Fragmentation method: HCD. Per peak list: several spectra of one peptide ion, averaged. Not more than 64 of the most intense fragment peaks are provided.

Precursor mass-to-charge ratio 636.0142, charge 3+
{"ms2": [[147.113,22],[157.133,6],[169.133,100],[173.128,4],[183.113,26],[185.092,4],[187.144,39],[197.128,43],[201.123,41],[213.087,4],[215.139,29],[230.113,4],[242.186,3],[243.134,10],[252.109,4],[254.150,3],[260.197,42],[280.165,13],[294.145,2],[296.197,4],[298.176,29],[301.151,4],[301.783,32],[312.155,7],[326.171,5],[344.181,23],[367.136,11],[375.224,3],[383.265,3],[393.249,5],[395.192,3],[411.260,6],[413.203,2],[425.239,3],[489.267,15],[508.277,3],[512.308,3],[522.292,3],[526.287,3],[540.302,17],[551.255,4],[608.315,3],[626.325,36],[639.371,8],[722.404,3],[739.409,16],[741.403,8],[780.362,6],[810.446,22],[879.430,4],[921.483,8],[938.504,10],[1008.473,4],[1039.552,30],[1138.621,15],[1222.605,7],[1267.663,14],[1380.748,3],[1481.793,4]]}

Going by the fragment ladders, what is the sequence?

Precursor record: m/z 636.0142 | charge 3+ | neutral mass 1905.021 Da.

y ions: C-terminus first, starting mass water plus a proton (19.018):
y1 147.113: +128.095 = K
y2 260.197: +113.084 = L/I
y3 375.224: +115.027 = D
y4 489.267: +114.043 = N
y5 626.325: +137.058 = H
y6 739.409: +113.084 = L/I
y7 810.446: +71.037 = A
y8 938.504: +128.058 = Q
y9 1039.552: +101.048 = T
y10 1138.621: +99.069 = V
y11 1267.663: +129.042 = E
y12 1380.748: +113.085 = L/I
y13 1481.793: +101.045 = T
From the final y ion to the full peptide (MH+): 424.24 = a stretch that the mass alone does not identify

Starting from a proton (1.007), the b series reads from the N-terminus:
b? 326.171: +325.164 = a stretch that the mass alone does not identify
b? 425.239: +99.068 = V
b? 526.287: +101.048 = T
b? 639.371: +113.084 = L/I

So far the sequence reads [325.164 Da]VTLEVTQALHNDLK, with masses in place of the unread parts. I and L are not distinguished.

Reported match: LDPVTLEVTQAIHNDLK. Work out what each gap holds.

325.164 Da is LDP, whose residues add up to 325.164.
Its calculated mass is 1905.021 Da, and the precursor gives 1905.021.

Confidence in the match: very strong
Fragment ions: 147.113 y1 +K, 260.197 y2 +L, 375.224 y3 +D, 489.267 y4 +N, 626.325 y5 +H, 739.409 y6 +I, 810.446 y7 +A, 938.504 y8 +Q, 1039.552 y9 +T, 1138.621 y10 +V, 1267.663 y11 +E, 1380.748 y12 +L, 1481.793 y13 +T, 741.403 y13++, 326.171 b3 +LDP, 425.239 b4 +V, 526.287 b5 +T, 639.371 b6 +L, 242.186 y2-H2O, 608.315 y5-H2O, 921.483 y8-NH3, 508.277 b5-H2O, 201.123 a2, 298.176 a3, 169.133 internal-PV-CO, 185.092 internal-DP-CO, 187.144 internal-TL-CO, 197.128 internal-PV, 213.087 internal-DP, 215.139 internal-TL, 230.113 internal-TQ, 243.134 internal-LE, 252.109 internal-HN, 301.151 internal-TQA, 312.155 internal-DPV, 344.181 internal-TLE, 367.136 internal-HND, 411.260 internal-PVTL, 413.203 internal-DPVT, 540.302 internal-PVTLE